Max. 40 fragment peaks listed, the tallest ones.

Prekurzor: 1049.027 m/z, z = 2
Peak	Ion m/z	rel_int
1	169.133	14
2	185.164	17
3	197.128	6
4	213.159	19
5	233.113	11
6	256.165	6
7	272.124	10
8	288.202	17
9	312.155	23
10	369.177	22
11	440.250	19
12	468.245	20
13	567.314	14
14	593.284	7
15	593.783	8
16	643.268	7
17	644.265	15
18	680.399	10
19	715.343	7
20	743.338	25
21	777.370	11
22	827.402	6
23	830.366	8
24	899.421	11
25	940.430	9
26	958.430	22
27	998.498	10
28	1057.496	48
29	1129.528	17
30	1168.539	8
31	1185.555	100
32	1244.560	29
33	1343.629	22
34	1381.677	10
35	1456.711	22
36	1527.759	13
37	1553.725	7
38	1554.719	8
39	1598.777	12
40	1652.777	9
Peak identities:
y2	233.113
b5	644.265
b6	743.338
b7	830.366
b8	958.430
b9	1057.496
b10	1185.555
b10++	593.284
b12	1381.677
b14	1553.725
b14++	777.370
b15	1652.777
b8-H2O	940.430
b10-NH3	1168.539
a6	715.343
PV-CO internal	169.133
VL-CO internal	185.164
PV internal	197.128
VL internal	213.159
GVV internal	256.165
VDG internal	272.124
PVD internal	312.155
PVDG internal	369.177
PVDGV internal	468.245
PVDGVV internal	567.314
b10++ 13C	593.783
b14 13C	1554.719
Call: DYIDHVSQVQPVDGVVLVD
Confidence: very high
Mods: none; Molecular formula: C93H145N23O32; Protein's organism: Homo sapiens; Measured neutral mass: 2096.039 Da; Specificity: one end was not made by the enzyme

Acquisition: Species of origin: Homo sapiens. Protease used: trypsin. Instrument = Orbitrap Fusion Lumos.